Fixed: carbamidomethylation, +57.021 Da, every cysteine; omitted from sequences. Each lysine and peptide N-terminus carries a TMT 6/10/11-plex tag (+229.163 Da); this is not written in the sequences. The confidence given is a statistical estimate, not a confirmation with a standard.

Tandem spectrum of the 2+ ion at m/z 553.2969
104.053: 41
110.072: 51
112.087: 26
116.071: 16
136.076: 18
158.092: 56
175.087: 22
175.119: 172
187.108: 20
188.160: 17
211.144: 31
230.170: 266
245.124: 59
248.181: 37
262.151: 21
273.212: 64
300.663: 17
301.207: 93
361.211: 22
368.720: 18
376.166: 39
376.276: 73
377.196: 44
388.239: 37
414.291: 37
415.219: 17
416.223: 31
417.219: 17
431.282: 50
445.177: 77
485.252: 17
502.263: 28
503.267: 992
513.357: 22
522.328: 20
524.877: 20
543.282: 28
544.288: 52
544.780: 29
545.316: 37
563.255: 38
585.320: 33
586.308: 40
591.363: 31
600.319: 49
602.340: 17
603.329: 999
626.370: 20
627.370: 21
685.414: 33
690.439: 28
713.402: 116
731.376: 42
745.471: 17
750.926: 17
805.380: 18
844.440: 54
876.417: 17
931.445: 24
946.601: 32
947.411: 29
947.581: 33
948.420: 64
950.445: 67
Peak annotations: y1 +R (175.119); y2 +S (262.151); y5 +PLM (603.329); y7 +SD (805.380); b1 +A (301.207); b2 +S (388.239); b3 +D (503.267); b4 +P (600.319); b5 +L (713.402); b6 +M (844.440); y1-NH3 (158.092); y2-NH3 (245.124); y3-NH3 (376.166); y5-H2O (585.320); b3-H2O (485.252); a1 (273.212); prec-H2O²⁺ (544.288); prec-NH3²⁺ (544.780); internal PL (211.144); Imm-M (104.053); Imm-R-NH3 (112.087); whole tag (230.170)
Best match: ASDPLMSR (99%)
Precursor mass error: -0.7 ppm; Bond coverage: 7 of 7; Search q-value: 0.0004; Protein match: Rap guanine nucleotide exchange factor 2 (Rapgef2, Q8CHG7); Organism: Mus musculus; Stretches of unproven order: none

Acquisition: The sample originates from Mus musculus. Sample conditions: material: brain; tmt mix: wobbler and wild type; fraction: 5. The proteins had been digested by trypsin. Instrument of acquisition: Q Exactive.